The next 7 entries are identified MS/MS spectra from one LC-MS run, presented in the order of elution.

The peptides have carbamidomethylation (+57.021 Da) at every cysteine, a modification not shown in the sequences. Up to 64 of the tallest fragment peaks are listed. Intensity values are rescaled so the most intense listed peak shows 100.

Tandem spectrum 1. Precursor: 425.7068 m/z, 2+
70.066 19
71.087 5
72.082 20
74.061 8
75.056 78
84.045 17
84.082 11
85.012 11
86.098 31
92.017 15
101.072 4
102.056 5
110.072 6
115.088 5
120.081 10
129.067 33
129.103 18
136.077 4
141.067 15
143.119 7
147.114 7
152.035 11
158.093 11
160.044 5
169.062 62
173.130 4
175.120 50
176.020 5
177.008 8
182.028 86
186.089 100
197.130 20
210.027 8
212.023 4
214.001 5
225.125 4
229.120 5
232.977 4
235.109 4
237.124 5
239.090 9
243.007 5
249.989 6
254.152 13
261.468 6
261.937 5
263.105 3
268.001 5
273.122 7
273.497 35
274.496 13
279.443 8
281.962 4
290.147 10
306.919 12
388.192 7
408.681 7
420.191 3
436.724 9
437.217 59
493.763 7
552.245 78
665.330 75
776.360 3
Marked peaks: 175.120: y1 +R, 290.147: y2 +D, 437.217: y3 +F, 552.245: y4 +D, 665.330: y5 +I, 186.089: b2 +GQ, 273.122: y2-NH3, 420.191: y3-NH3, 776.360: y6-NH3, 388.192: y6-H2O++, 169.062: b2-NH3, 158.093: a2, 229.120: int ID, 235.109: int DF-CO, 263.105: int DF, 84.045: Q-NH3 immonium, 86.098: L/I immonium, 101.072: Q immonium, 120.081: F immonium
Assignment: GQIDFDR
Certainty: 99%
Molecular formula: C36H55N11O13
Calculated monoisotopic mass: 849.3981 Da
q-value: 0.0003
Order not fixed by the main ion series: G1-Q2

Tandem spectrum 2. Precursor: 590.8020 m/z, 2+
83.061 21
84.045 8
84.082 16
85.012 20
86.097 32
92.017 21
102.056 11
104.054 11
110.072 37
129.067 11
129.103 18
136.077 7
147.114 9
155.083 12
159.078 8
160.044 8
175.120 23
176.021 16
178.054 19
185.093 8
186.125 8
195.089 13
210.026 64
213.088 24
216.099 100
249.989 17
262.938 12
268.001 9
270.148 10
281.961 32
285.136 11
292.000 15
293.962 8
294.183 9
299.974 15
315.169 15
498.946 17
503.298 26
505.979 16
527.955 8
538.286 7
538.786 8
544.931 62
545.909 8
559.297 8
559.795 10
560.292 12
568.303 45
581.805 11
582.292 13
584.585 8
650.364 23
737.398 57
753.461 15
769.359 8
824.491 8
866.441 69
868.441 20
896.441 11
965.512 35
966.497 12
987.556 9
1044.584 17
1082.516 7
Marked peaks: 175.120: y1 +R, 503.298: y5, 650.364: y6 +F, 737.398: y7 +S, 866.441: y8 +E, 965.512: y9 +V, 216.099: b2 +TN, 315.169: b3 +V, 581.805: parent-H2O++, 582.292: parent-NH3++, 84.045: E-H2O immonium, 86.097: L/I immonium, 102.056: E immonium
Assignment: TNVESFGLTGR
Certainty: 99%
Molecular formula: C50H81N15O18
Calculated monoisotopic mass: 1179.5884 Da
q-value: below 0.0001
Order not fixed by the main ion series: T1-N2, G7-G10

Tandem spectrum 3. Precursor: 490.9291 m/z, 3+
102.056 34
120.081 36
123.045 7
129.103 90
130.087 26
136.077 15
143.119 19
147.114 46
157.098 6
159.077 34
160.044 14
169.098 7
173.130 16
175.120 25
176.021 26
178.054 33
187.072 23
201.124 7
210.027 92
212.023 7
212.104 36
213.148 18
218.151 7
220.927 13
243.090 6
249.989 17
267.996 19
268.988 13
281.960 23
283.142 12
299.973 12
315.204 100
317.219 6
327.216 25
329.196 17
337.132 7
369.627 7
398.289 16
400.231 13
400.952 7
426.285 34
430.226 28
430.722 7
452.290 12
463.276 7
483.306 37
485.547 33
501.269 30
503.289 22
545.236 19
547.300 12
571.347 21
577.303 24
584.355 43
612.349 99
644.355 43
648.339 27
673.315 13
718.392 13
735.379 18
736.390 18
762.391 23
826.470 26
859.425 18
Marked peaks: 147.114: y1 +K, 218.151: y2 +A, 315.204: y3 +P, 577.303: y5 +FD, 648.339: y6 +A, 327.216: b3 +RGI, 426.285: b4 +V, 483.306: b5 +G, 612.349: b6 +E, 129.103: y1-H2O, 130.087: y1-NH3, 201.124: y2-NH3, 398.289: a4, 584.355: a6, 283.142: int PNA, 545.236: int PNAFD, 102.056: E immonium, 120.081: F immonium
Assignment: RGIVGEPNAFDPAK
Certainty: 99%
Molecular formula: C65H103N19O20
Calculated monoisotopic mass: 1469.7627 Da
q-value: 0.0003
Order not fixed by the main ion series: R1-I3, P7-N8, F10-D11

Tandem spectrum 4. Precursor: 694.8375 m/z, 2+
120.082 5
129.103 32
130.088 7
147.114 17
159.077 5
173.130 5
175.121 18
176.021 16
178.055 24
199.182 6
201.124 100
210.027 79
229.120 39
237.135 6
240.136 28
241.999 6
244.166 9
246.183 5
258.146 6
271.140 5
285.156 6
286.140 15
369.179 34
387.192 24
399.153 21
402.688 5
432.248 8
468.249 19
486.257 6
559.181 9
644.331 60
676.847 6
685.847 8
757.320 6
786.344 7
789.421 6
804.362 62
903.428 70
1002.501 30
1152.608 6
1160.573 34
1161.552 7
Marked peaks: 147.114: y1 +K, 246.183: y2 +V, 432.248: y4 +AD, 644.331: y6 +PD, 804.362: y7 +C, 402.688: y7++, 903.428: y8 +V, 1002.501: y9 +V, 1160.573: y11 +GT, 229.120: b2 +DI, 286.140: b3 +G, 387.192: b4 +T, 486.257: b5 +V, 129.103: y1-H2O, 130.088: y1-NH3, 786.344: y7-H2O, 369.179: b4-H2O, 468.249: b5-H2O, 201.124: a2, 258.146: a3, 685.847: parent-H2O++, 159.077: int GT, 399.153: int PDAD
Assignment: DIGTVVCPDADVK
Certainty: 99%
Molecular formula: C58H97N15O22S
Calculated monoisotopic mass: 1387.6653 Da
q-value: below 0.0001
Order not fixed by the main ion series: D1-I2, P8-D9, A10-D11

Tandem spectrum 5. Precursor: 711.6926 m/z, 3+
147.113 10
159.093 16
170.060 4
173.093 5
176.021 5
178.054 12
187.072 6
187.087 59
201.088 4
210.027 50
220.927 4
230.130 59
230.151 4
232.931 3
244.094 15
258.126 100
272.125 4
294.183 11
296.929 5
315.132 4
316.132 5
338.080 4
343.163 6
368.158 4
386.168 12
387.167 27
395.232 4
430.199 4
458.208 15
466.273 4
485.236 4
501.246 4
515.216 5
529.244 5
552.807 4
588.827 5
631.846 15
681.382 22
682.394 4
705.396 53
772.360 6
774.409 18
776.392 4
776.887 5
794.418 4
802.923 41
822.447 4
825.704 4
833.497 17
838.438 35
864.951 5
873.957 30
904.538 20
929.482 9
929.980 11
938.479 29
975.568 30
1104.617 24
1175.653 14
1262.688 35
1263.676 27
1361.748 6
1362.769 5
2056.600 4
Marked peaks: 147.113: y1 +K, 294.183: y2 +F, 395.232: y3 +T, 466.273: y4 +A, 705.396: y7 +PAA, 833.497: y8 +K, 904.538: y9 +A, 975.568: y10 +A, 1104.617: y11 +E, 552.807: y11++, 1175.653: y12 +A, 1262.688: y13 +S, 631.846: y13++, 1361.748: y14 +V, 681.382: y14++, 774.409: y16++ +GE, 802.923: y17++ +G, 838.438: y18++ +A, 873.957: y19++ +A, 938.479: y20++ +E, 258.126: b2 +AW, 387.167: b3 +E, 458.208: b4 +A, 529.244: b5 +A, 794.418: y17-NH3++, 864.951: y19-H2O++, 929.482: y20-H2O++, 929.980: y20-NH3++, 230.130: a2, 501.246: a5, 173.093: int AT, 187.072: int GE, 201.088: int EA, 244.094: int GGE, 272.125: int EAA, 315.132: int AGGE, 316.132: int WE, 343.163: int GGEV, 159.093: W immonium
Assignment: AWEAAGGEVSAEAAKPAAATFK
Certainty: 99%
Molecular formula: C95H145N25O31
Calculated monoisotopic mass: 2132.0538 Da
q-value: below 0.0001
Order not fixed by the main ion series: A1-W2, G7-E8, P16-A18

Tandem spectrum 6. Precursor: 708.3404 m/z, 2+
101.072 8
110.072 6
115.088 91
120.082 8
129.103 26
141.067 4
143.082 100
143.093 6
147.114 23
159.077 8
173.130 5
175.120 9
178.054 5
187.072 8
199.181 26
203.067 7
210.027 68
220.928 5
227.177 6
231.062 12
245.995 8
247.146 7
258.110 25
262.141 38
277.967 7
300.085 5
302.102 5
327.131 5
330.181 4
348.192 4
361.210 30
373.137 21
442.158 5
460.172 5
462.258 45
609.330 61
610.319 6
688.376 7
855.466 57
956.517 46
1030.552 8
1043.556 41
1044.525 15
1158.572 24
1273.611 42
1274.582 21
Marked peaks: 147.114: y1 +K, 262.141: y2 +D, 361.210: y3 +V, 462.258: y4 +T, 609.330: y5 +F, 855.466: y7 +FV, 956.517: y8 +T, 1043.556: y9 +S, 1158.572: y10 +D, 1273.611: y11 +D, 143.082: b2 +AA, 258.110: b3 +D, 373.137: b4 +D, 460.172: b5 +S, 129.103: y1-H2O, 442.158: b5-H2O, 115.088: a2, 159.077: int AD-CO, 187.072: int AD, 203.067: int DS, 231.062: int DD, 247.146: int FV, 302.102: int ADD, 330.181: int TFV-H2O, 348.192: int TFV, 120.082: F immonium
Assignment: AADDSTFVFTVDK
Certainty: 99%
Molecular formula: C63H94N14O23
Calculated monoisotopic mass: 1414.6616 Da
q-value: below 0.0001
Order not fixed by the main ion series: F7-V8

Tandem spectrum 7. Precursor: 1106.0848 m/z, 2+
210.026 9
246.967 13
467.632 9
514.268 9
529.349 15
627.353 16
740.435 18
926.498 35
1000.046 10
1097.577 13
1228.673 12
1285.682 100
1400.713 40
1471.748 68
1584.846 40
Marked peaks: 529.349: y5, 1228.673: y12, 1285.682: y13 +G, 1400.713: y14 +D, 1471.748: y15 +A, 1584.846: y16 +I, 514.268: b5, 627.353: b6 +I, 740.435: b7 +I, 926.498: b9 +AD, 1097.577: parent-NH3++
Assignment: VNKGDIIADGPSTELGDLALGR
Certainty: 90%
Molecular formula: C94H159N27O34
Calculated monoisotopic mass: 2210.1543 Da
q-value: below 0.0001
Order not fixed by the main ion series: V1-D5, P11-D17, L18-R22

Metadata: The sample was digested using trypsin. Acquisition was done on Q Exactive.